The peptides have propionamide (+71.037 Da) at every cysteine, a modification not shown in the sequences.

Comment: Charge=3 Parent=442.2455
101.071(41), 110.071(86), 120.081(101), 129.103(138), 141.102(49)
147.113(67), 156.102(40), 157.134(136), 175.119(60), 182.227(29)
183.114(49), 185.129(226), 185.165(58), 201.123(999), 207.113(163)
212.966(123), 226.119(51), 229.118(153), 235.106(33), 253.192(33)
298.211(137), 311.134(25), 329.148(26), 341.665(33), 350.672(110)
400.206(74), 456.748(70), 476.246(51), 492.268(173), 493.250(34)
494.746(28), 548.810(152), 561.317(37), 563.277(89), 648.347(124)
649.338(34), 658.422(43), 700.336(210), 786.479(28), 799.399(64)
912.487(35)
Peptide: DILALVHSSQNK (prob. 99%)
Modifications: none
Elemental formula: C57H97N17O19
Precursor mass error: +0.0 ppm
Explained intensity: 72%
Backbone bonds with an ion: 8 of 11
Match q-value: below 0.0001
Precursor neutral mass: 1323.715 Da
Fragment annotation: {"Imm-Q": 101.071, "Imm-H": 110.071, "y1-H2O": 129.103, "y1": 147.113, "int(LA-CO)": 157.134, "int(LA)": 185.129, "a2": 201.123, "b2": 229.118, "int(ILA)": 298.211, "y6-H2O²⁺": 341.665, "y6²⁺": 350.672, "y7²⁺": 400.206, "y8²⁺": 456.748, "y4": 476.246, "y9²⁺": 492.268, "y10²⁺": 548.810, "y5": 563.277, "y6": 700.336, "y7": 799.399, "y8": 912.487}

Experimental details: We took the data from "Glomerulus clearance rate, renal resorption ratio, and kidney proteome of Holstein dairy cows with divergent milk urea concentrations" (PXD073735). The biological material was derived from Bos taurus. Conditions of this sample: strain: German Holstein; material: kidney cortex and medulla; medium: total mixed ration, 15% crude protein. The digesting enzyme was trypsin. Source instrument: Q Exactive HF.